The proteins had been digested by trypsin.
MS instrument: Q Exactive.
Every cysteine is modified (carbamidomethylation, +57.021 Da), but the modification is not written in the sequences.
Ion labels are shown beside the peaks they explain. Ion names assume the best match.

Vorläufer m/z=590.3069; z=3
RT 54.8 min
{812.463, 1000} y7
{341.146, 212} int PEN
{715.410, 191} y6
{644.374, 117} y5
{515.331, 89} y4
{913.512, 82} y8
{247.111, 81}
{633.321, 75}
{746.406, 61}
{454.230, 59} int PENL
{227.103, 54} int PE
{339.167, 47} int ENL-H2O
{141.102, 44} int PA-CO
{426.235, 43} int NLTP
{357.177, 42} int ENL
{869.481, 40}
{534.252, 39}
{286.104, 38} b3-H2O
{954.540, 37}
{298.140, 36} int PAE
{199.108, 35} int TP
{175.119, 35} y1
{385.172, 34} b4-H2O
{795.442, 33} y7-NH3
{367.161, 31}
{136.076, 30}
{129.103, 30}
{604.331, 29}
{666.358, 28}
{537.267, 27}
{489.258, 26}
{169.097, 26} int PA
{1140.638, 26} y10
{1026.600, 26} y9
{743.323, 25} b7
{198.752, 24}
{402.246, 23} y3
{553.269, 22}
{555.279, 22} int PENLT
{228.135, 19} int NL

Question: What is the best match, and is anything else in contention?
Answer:
  ESSVPENLTPAELNLR, 99%